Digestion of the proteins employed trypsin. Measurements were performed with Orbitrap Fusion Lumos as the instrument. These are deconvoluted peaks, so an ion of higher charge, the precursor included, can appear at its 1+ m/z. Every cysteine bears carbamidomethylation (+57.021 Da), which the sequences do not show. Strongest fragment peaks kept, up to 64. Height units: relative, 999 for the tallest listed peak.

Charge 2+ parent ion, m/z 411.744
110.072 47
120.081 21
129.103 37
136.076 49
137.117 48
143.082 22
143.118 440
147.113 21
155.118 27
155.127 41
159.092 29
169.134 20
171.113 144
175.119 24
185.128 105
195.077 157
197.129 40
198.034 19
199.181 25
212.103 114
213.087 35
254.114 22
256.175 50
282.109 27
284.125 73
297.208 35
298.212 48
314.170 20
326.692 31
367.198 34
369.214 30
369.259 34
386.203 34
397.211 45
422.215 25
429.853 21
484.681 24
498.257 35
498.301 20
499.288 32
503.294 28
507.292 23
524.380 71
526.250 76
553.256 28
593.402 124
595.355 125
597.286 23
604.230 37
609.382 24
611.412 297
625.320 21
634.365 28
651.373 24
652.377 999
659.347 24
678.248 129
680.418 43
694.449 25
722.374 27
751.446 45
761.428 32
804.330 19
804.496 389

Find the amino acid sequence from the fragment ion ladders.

At charge 2+, a precursor m/z of 411.744 gives a neutral mass of 821.473 Da.

y ladder, read from the C-terminal end, beginning with water plus a proton (19.018):
y1 155.127: +136.109 = K(+8.01)
y2 256.175: +101.048 = T
y3 369.259: +113.084 = L/I
y4 498.301: +129.042 = E
y5 595.355: +97.054 = P
y6 652.377: +57.022 = G
y7 751.446: +99.069 = V
The gap from the last y ion to the whole peptide (MH+) is 71.03, which corresponds to A

AVGPEITK[+8.0142], calculated mass 821.474 Da, is the peptide that was matched. The steps do not tell L from I, so the letters chosen there are not shown by the ladders.

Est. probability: 99%
Assigned peaks: y1 at 155.127 | y2 at 256.175 | y3 at 369.259 | y4 at 498.301 | y5 at 595.355 | y6 at 652.377 | y6 2+ at 326.692 | y7 at 751.446 | b2 at 171.113 | y1-H2O at 137.117 | y6-H2O at 634.365 | a2 at 143.118 | internal-GPE at 284.125 | internal-GPEI at 397.211